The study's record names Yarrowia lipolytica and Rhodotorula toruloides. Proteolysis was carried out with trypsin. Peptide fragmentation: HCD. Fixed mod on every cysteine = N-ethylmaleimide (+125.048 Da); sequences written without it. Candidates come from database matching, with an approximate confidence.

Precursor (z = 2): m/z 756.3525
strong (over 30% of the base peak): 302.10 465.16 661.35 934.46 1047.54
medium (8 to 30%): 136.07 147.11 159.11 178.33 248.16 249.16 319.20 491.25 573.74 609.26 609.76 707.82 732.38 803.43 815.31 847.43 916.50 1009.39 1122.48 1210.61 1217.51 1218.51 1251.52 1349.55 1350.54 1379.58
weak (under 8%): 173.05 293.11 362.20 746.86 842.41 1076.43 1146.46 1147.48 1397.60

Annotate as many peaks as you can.
147.11: y1 +K
362.20: y3 +QS
491.25: y4 +E
661.35: y6 +GI
847.43: y7 +W
934.46: y8 +S
1047.54: y9 +I
1210.61: y10 +Y
173.05: b2 +DG
302.10: b3 +E
465.16: b4 +Y
293.11: internal-EY
136.07: imm. Y

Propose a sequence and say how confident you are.
* DGEYISWGIEQSK: confident, 99%

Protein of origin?
NADPH dehydrogenase (Rt10032_c18g6011, A0A511KR49, Rhodotorula toruloides), residues 313 to 325; number of other genes with the same peptide: 2.

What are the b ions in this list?
b2, b3 and b4.

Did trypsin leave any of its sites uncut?
Missed cleavages: none.